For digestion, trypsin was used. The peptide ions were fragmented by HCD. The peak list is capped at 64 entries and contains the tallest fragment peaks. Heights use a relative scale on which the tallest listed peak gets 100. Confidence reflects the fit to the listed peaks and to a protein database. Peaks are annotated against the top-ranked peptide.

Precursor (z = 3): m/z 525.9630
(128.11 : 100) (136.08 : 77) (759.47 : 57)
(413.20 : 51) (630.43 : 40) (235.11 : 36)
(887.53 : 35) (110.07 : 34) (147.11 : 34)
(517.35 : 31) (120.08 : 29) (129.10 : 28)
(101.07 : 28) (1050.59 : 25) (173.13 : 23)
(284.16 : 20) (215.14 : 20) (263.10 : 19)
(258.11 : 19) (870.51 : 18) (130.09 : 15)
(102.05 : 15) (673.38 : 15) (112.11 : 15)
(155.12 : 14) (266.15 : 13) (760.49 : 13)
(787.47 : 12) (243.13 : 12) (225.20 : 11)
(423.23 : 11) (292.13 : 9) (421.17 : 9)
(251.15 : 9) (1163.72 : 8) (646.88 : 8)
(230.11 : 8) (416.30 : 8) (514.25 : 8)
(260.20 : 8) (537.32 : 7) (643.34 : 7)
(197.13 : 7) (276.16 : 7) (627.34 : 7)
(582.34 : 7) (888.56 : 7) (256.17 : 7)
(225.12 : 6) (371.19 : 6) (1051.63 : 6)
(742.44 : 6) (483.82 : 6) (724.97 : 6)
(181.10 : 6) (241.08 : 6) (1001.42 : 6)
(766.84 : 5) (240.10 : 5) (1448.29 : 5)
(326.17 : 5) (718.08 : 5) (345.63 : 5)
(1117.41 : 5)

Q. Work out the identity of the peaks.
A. {"y1 +K": 147.11, "y2 +L": 260.20, "y3 +R": 416.30, "y4 +T": 517.35, "y5 +L": 630.43, "y6 +E": 759.47, "y7 +Q": 887.53, "y8 +Y": 1050.59, "y9++ +I": 582.34, "b2 +(ac)-LQ": 284.16, "b3 +E": 413.20, "y1-H2O": 129.10, "y1-NH3": 130.09, "y6-NH3": 742.44, "y7-NH3": 870.51, "b2-H2O": 266.15, "a1": 128.11, "a2": 256.17, "internal LT-H2O": 197.13, "internal LT": 215.14, "internal EI-H2O": 225.12, "internal QE-CO": 230.11, "internal QE-H2O": 240.10, "internal EI": 243.13, "internal QE": 258.11, "internal YQ": 292.13, "internal QEI": 371.19, "internal YQE": 421.17, "imm Q": 101.07, "imm E": 102.05, "imm Y": 136.08}

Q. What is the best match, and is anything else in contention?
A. (ac)-LQEIYQELTRLK (confidence 99%)